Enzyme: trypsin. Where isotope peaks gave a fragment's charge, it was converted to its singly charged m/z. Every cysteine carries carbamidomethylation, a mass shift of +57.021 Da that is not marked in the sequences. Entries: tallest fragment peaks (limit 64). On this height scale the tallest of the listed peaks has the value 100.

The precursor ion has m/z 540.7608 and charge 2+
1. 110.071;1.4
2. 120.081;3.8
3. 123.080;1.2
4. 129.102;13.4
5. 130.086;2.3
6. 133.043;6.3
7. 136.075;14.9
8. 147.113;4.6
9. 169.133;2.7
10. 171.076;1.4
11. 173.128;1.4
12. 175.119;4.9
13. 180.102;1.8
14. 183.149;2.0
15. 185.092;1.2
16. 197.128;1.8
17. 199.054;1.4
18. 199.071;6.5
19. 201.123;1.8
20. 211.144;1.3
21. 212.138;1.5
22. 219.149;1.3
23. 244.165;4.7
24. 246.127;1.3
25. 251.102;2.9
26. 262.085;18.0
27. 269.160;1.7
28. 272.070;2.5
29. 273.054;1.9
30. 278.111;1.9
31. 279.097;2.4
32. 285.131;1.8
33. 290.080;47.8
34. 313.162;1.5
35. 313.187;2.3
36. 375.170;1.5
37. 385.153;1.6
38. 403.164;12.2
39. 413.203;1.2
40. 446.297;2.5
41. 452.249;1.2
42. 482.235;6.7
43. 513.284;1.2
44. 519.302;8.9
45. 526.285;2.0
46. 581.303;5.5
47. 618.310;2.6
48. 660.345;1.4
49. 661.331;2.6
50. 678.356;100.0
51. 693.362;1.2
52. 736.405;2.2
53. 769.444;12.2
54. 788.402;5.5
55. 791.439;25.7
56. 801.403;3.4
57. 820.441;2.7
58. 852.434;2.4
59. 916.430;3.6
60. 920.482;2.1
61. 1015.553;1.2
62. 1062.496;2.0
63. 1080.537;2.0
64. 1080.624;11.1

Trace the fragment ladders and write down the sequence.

Converting the precursor at m/z 540.7608 (2+) to neutral mass gives 1079.507 Da.

y ladder, starting at 19.018 for water plus a proton, read from the C-terminus:
y1 175.119: +156.101 = R
y? 482.235: +307.116 = a gap that fits C(+57.02) + F (order open)
y? 581.303: +99.068 = V
y? 678.356: +97.053 = P
y? 791.439: +113.083 = L/I
y? 920.482: +129.043 = E
Step from the last y ion to MH+: 160.03 = C(+57.02)

b fragments, read from the N-terminus, starting with one proton (1.007):
b2 290.080: +289.073 = a gap that fits C(+57.02) + E (order open)
b3 403.164: +113.084 = L/I

The steps fix CELPV<307.116>R, where a mass stands for residues that they leave open. Mass does not tell L from I, so L stands for either.

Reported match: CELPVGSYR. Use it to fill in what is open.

Gap 307.116 -> GSY (307.117)
Total: 1079.507 Da calculated, 1079.507 Da from the precursor.

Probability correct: 99%
Interpreted peaks: 133.043 [a1], 136.075 [imm(Y)], 169.133 [int PV-CO], 175.119 [y1], 183.149 [int LP-CO], 197.128 [int PV], 211.144 [int LP], 251.102 [int SY], 262.085 [a2], 272.070 [b2-H2O], 290.080 [b2], 375.170 [a3], 385.153 [b3-H2O], 403.164 [b3], 482.235 [y4], 581.303 [y5], 660.345 [y6-H2O], 661.331 [y6-NH3], 678.356 [y6], 791.439 [y7], 920.482 [y8]